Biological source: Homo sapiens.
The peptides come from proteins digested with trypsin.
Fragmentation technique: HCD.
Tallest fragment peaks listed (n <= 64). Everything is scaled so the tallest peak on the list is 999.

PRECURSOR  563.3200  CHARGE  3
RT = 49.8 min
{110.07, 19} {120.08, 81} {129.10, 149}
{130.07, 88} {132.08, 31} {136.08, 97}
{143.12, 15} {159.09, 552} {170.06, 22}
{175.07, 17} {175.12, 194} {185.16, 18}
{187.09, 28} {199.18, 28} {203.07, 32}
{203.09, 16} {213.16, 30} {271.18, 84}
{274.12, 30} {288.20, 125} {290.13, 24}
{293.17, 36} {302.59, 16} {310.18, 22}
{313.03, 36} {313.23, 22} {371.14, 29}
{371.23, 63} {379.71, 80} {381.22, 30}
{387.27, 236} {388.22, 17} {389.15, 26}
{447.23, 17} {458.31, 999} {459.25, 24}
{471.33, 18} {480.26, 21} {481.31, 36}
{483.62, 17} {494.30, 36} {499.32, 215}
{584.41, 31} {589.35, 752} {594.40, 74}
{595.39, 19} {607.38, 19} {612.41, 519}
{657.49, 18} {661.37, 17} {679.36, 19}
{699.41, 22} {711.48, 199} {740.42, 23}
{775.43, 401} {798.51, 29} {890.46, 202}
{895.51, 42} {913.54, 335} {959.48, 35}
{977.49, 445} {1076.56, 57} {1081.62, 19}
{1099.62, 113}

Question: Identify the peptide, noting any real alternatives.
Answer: KLASVLVSDWMAVIR
Est. probability: 0.90

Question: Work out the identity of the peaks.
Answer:
159.09	imm W
175.07	int. SD-CO
175.12	y1
185.16	int. VL-CO
203.07	int. SD
203.09	int. MA
213.16	int. VL
271.18	y2-NH3
288.20	y2
313.23	b3
371.14	int. SDW-H2O
371.23	int. LASV
379.71	y6-NH3 2+
387.27	y3
388.22	y6 2+
389.15	int. SDW
458.31	y4
459.25	y12 3+
471.33	a5
481.31	b5-H2O
499.32	b5
584.41	a6
589.35	y5
594.40	b6-H2O
612.41	b6
711.48	b7
775.43	y6
798.51	b8
890.46	y7
913.54	b9
959.48	y8-H2O
977.49	y8
1076.56	y9
1099.62	b10